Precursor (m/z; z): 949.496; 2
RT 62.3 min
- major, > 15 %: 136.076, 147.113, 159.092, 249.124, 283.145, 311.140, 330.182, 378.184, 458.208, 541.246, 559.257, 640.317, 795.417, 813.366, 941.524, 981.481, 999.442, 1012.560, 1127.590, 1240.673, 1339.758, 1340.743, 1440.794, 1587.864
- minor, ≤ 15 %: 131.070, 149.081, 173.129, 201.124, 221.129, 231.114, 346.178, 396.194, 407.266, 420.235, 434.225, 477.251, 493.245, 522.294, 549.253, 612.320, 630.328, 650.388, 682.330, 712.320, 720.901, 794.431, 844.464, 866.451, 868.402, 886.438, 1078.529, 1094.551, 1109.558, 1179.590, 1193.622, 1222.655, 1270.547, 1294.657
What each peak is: y1 at 147.113; y3 at 407.266; y4 at 522.294; y5 at 650.388; y7 at 844.464; y8 at 941.524; y9 at 1012.560; y10 at 1127.590; y11 at 1240.673; y13 at 1440.794; y13++ at 720.901; y14 at 1587.864; y14++ at 794.431; b2 at 311.140; b3 at 458.208; b4 at 559.257; b7 at 886.438; y11-H2O at 1222.655; b4-H2O at 541.246; b5-H2O at 640.317; a2 at 283.145; int(TV-CO) at 173.129; int(TV) at 201.124; int(FT-CO) at 221.129; int(FT-H2O) at 231.114; int(FT) at 249.124; int(FFT-H2O) at 378.184; int(FFT) at 396.194; int(PGHK) at 420.235; int(PGHKDF) at 682.330; immonium Y at 136.076
Putative peptide: YFFTVIDAPGHKDFIK (99%)
Formula: C93H132N20O23
Bonds covered: 12 of 15
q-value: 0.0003
Observed mass: 1896.977 Da

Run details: Sample origin: Plasmodium falciparum 3D7. The study identifies proteins associated with var virulence gene regulatory elements in Plasmodium falciparum by targeting a tagged, catalytically inactive Cas9 to var promoters or introns, cross-linking, and immunoprecipitating chromatin for label-free proteomics. A non-targeted dCas9 strain served as background control, with replicate immunoprecipitations per strain. Experimental condition: strain: 3D7. Cleavage enzyme: trypsin. Setup: Q Exactive HF-X, HCD.